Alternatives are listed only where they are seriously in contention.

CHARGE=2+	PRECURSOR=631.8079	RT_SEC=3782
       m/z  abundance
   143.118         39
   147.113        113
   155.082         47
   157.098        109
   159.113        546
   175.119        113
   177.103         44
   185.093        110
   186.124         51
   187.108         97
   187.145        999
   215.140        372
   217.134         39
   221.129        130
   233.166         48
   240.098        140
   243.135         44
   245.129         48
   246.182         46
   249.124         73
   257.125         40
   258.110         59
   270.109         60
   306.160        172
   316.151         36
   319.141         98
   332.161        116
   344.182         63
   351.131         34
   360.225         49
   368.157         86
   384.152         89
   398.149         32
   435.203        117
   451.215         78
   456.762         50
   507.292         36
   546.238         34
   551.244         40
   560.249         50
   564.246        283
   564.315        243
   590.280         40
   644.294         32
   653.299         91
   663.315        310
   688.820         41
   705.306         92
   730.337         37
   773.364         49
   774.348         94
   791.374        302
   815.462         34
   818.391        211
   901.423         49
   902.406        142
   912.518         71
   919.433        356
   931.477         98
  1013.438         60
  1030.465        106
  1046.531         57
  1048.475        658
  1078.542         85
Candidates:
  TLEQQVEEMR (99%)
PTMs: none
Monoisotopic mass: 1261.5973 Da
Precursor mass error: +3.2 ppm
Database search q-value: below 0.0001
Species: Danio rerio
Observed mass: 1261.601 Da
Order not shown by the fragments: T1-L2
Fragment matches: 175.119 y1, 306.160 y2, 435.203 y3, 564.246 y4, 663.315 y5, 332.161 y5(2+), 791.374 y6, 919.433 y7, 1048.475 y8, 215.140 b2, 344.182 b3, 546.238 y4-H2O, 773.364 y6-H2O, 774.348 y6-NH3, 901.423 y7-H2O, 902.406 y7-NH3, 451.215 y7-H2O(2+), 1030.465 y8-H2O, 187.145 a2, 240.098 int. EQ-H2O, 243.135 int. LE, 257.125 int. QQ, 258.110 int. EQ
Probable co-eluting peptide: SPFILDENEAK, charge 2, m/z 631.82; its peaks: 147.113 y1, 185.093 b2, 590.280 y5, 705.306 y6, 818.391 y7, 931.477 y8, 1078.542 y9

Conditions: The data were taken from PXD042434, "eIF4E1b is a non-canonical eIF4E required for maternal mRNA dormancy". Taxonomy: Danio rerio. Digestion protease: trypsin. Fragmented by HCD.